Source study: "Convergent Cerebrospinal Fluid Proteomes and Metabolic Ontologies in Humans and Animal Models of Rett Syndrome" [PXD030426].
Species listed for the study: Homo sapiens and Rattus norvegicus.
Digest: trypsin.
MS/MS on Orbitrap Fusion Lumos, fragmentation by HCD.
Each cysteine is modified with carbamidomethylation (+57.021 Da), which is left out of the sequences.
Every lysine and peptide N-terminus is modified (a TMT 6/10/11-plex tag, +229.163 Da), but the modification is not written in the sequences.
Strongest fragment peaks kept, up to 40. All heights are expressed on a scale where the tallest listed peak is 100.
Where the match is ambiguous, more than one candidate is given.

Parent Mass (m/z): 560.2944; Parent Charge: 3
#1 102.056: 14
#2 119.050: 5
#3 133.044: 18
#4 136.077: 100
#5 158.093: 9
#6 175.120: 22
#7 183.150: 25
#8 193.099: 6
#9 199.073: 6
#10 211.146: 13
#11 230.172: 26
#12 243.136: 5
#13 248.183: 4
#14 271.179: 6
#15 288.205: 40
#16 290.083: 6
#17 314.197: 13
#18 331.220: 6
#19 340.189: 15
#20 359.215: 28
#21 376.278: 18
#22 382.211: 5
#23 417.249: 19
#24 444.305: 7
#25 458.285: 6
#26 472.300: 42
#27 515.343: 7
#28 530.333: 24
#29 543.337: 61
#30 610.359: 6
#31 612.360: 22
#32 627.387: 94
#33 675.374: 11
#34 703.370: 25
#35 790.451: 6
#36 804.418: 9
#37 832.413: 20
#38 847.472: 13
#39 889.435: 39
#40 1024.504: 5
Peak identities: 175.12: y1; 288.21: y2; 417.25: y3; 530.33: y4; 627.39: y5; 314.20: y5^2; 790.45: y6; 847.47: y7; 359.22: b1; 472.30: b2; 543.34: b3; 703.37: b4; 832.41: b5; 889.44: b6; 158.09: y1-17; 271.18: y2-17; 610.36: y5-17; 331.22: a1; 444.31: a2; 515.34: a3; 675.37: a4; 804.42: a5; 183.15: int. PI-28; 211.15: int. PI; 243.14: int. IE; 290.08: int. CE; 340.19: int. PIE; 102.06: E immonium; 133.04: C(cam) immonium; 136.08: Y immonium; 230.17: whole tag
Sequence: ELACEGYPIELR 99%
Modifications: only the fixed ones
Formula: C71[13C]4H120N17[15N]O23S
Monoisotopic mass: 1677.8599 Da
Explained intensity: 90%
Cleavages seen: 11 of 11
Neutral mass: 1677.861 Da